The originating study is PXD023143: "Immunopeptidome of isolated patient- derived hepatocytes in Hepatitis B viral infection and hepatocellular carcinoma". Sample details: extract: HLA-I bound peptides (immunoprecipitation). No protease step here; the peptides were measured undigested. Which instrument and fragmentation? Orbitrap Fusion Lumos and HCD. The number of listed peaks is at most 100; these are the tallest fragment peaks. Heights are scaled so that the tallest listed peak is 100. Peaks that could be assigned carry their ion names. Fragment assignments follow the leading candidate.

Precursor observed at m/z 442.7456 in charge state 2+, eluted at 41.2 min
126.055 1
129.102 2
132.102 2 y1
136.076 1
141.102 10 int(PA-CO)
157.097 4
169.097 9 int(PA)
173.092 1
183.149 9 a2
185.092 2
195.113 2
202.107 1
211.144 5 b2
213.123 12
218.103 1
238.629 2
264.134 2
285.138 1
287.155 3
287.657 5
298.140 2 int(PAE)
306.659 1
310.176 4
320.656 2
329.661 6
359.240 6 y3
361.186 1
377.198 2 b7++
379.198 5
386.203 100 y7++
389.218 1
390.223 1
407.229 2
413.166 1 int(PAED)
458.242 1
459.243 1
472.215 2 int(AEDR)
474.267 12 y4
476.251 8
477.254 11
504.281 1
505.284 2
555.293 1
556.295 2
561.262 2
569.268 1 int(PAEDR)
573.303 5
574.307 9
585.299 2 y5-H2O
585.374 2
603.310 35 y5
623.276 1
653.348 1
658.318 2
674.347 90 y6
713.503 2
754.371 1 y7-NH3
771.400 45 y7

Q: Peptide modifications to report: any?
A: No, there is none to report.

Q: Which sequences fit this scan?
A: LPAEDRAL, very strong, 99%

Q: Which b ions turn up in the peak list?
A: b2 and b7.

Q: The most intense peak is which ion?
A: The signal at m/z 386.203 corresponds to y7++, namely the last 7 residues (PAEDRAL), charge 2+.